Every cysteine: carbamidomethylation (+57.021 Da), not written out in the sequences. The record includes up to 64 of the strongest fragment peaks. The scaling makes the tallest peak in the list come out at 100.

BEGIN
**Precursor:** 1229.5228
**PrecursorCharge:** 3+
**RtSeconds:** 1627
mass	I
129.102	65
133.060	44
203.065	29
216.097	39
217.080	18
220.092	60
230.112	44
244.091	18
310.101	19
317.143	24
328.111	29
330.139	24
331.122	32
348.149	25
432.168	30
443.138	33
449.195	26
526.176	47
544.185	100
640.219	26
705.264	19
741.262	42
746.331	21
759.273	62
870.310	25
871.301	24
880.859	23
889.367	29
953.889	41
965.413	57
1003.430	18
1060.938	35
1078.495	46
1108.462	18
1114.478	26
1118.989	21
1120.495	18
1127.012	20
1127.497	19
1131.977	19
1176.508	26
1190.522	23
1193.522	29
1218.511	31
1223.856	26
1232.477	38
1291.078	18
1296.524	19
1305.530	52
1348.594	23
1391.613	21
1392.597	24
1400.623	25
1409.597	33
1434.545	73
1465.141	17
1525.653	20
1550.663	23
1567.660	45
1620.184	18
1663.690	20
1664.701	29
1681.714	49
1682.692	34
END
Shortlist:
1. [Gln->pyro-Glu]-QSEDTNTESKESDTKNEVNGTSEDIKSEGDTQSN: 99%
Modified residues: cyclisation to pyroglutamate on the N-terminus | Calculated mass: 3685.5471 Da | Precursor error: -0.1 ppm | Matched intensity: 74% | Bond coverage: 19 of 33 | Protein match: Luc7-like protein 3 (LUC7L3, O95232) | Residues: 399-432 | Species: Homo sapiens | Neutral mass: 3685.547 Da | Order not fixed by the main ion series: Q1-E3, N6-T7, E8-E11, S12-D13, T14-K15, G20-T21, S22-E23, K26-D30
Marked peaks:
m/z 133.060: y1
m/z 203.065: y2-NH3
m/z 216.097: int TN
m/z 217.080: int SE
m/z 220.092: y2
m/z 230.112: int TQ
m/z 244.091: int NE
m/z 310.101: b3-H2O
m/z 317.143: int TNT
m/z 328.111: b3
m/z 330.139: y3-H2O
m/z 331.122: y3-NH3
m/z 348.149: y3
m/z 432.168: y4-NH3
m/z 443.138: b4
m/z 449.195: y4
m/z 526.176: b5-H2O
m/z 544.185: b5
m/z 640.219: b6-H2O
m/z 741.262: b7-H2O
m/z 759.273: b7
m/z 870.310: b8-H2O
m/z 871.301: b8-NH3
m/z 880.859: b16-NH3^2
m/z 889.367: b16^2
m/z 953.889: b17^2
m/z 965.413: y9
m/z 1003.430: b18^2
m/z 1078.495: y10
m/z 1127.012: y21^2
m/z 1176.508: y11-NH3
m/z 1193.522: y11
m/z 1223.856: parent-NH3^3
m/z 1232.477: b11
m/z 1296.524: b24-NH3^2
m/z 1305.530: y12-NH3
m/z 1391.613: y26-NH3^2
m/z 1409.597: y13
m/z 1434.545: b13
m/z 1567.660: y15
m/z 1663.690: b15
m/z 1664.701: y16-NH3
m/z 1681.714: y16

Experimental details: Sample from Homo sapiens. Conditions of this sample: clinical group: histologically normal; time: fetal; material: heart; extract: basic reversed-phase peptide fractionation; method: basic reversed-phase fractionation, LTQ Orbitrap Elite; fraction: 19. The peptide ions were fragmented by HCD.